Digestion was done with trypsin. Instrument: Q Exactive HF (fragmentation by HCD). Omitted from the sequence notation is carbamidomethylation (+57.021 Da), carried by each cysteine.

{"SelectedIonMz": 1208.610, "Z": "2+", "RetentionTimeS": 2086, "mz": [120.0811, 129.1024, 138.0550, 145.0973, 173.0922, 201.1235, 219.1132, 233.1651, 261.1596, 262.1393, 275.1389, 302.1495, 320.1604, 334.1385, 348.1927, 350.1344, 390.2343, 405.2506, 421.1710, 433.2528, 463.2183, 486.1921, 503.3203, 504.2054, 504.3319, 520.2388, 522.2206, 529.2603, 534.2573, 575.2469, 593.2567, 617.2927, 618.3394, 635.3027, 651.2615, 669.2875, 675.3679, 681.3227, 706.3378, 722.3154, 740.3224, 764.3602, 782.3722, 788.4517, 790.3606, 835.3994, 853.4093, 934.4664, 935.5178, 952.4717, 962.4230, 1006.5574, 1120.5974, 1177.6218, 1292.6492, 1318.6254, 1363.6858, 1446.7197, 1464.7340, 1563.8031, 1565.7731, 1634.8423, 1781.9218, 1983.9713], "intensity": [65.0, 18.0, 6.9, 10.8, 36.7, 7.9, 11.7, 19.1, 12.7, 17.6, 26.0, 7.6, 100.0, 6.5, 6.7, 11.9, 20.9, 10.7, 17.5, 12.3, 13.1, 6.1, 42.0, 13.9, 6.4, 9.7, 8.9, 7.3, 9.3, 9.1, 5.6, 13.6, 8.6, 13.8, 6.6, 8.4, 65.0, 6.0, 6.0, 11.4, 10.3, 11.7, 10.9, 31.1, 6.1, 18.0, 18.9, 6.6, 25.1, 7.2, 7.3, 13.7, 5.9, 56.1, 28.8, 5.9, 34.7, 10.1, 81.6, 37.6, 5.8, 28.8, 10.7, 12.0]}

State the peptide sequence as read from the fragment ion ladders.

The uncharged mass of the precursor at m/z 1208.610 (2+) is 2415.205 Da.

y series read C-terminus first; origin at water plus a proton (19.018):
y2 262.1393: +243.1215 = a mass that would fit D + K, or R + S
y3 390.2343: +128.0950 = K
y4 503.3203: +113.0860 = L/I
y6 675.3679: +172.0476 = a mass that would fit D + G
y7 788.4517: +113.0838 = L/I
y8 935.5178: +147.0661 = F
y9 1006.5574: +71.0396 = A
y10 1120.5974: +114.0400 = N
y11 1177.6218: +57.0244 = G
y12 1292.6492: +115.0274 = D
y13 1363.6858: +71.0366 = A
y14 1464.7340: +101.0482 = T
y15 1563.8031: +99.0691 = V
y16 1634.8423: +71.0392 = A
y17 1781.9218: +147.0795 = F
y19 1983.9713: +202.0495 = a mass that would fit D + S
Last y -> MH+ (whole peptide): 432.24 = an unresolved gap

The b ions, taken from the N-terminus, build up from a proton (1.007):
b2 173.0922: +172.0849 = a mass that would fit A + T
b3 320.1604: +147.0682 = F
b ion 635.3027: +315.1423 = an unresolved gap
b ion 782.3722: +147.0695 = F
b ion 853.4093: +71.0371 = A
b ion 952.4717: +99.0624 = V

From b 320.1604, y 1983.9713 and the neutral mass: 113.09 = L/I

Together the steps give (172.0849 Da)FL(202.0495 Da)FAVTADGNAFL(172.0476 Da)LK(243.1215 Da), with each open stretch written as its mass. Each L may be isoleucine.

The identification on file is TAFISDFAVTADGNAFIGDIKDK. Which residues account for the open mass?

Gap 172.0849 -> TA (172.085)
Gap 202.0495 -> SD (202.059)
Gap 172.0476 -> GD (172.048)
Gap 243.1215 -> DK (243.122)
Calculated mass 2415.196 Da; observed 2415.205 Da.

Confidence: secure, 99%
Peak identities:
120.0811,imm(F)
129.1024,y1-H2O
145.0973,a2
173.0922,b2
201.1235,int IS
219.1132,int AF
233.1651,int FI-CO
261.1596,int FI
262.1393,y2
302.1495,b3-H2O
320.1604,b3
334.1385,int DFA
348.1927,int FIS
350.1344,int SDF
390.2343,y3
421.1710,int SDFA
463.2183,int FISD
503.3203,y4
617.2927,b6-H2O
635.3027,b6
675.3679,y6
764.3602,b7-H2O
782.3722,b7
788.4517,y7
835.3994,b8-H2O
853.4093,b8
934.4664,b9-H2O
935.5178,y8
952.4717,b9
1006.5574,y9
1120.5974,y10
1177.6218,y11
1292.6492,y12
1363.6858,y13
1446.7197,y14-H2O
1464.7340,y14
1563.8031,y15
1634.8423,y16
1781.9218,y17
1983.9713,y19